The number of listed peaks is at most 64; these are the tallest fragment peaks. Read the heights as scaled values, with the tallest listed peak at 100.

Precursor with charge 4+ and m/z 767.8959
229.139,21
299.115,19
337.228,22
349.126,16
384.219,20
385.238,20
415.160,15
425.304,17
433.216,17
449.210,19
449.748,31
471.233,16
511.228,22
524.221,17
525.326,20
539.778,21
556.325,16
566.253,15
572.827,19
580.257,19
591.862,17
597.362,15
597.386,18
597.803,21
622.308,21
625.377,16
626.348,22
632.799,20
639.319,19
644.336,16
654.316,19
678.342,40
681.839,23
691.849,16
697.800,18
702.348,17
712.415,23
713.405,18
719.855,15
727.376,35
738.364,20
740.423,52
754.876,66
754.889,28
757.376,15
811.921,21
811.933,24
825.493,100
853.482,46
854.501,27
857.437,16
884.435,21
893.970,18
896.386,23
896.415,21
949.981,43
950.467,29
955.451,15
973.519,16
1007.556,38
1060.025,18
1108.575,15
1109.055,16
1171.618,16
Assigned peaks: y_5 = 556.325, y_8++ = 449.748, y_15++ = 754.876, y_18++ = 949.981, y_20++ = 1060.025, b_4 = 471.233, b_8 = 853.482, b_10 = 1007.556, y_10-H2O = 1108.575, y_17-NH3++ = 884.435, b_5-NH3 = 511.228, a_8 = 825.493
Proposed peptide: DQARGLVLPGYNYLGPGNGLDRGEPVNRA
Confidence in the match: 90%
Molecular formula: C133H210N42O42 | Theoretical neutral mass: 3067.5588 Da | Precursor mass error: -1.4 ppm | Bonds covered: 8 of 28 | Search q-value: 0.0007 | Residues whose order the peaks leave open: D1-R4, G5-L8, N12-L14, G15-D21, R22-E24, P25-A29

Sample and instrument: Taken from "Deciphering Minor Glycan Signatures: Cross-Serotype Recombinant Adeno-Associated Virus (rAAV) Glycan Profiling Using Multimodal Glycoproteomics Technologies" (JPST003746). Experimental condition: organism: adeno-associated virus (recombinant vector); strain: AAV serotype 5; material: purified recombinant AAV vector preparation. Enzyme used for proteolysis: Asp-N. Source instrument: timsTOF fleX MALDI-2.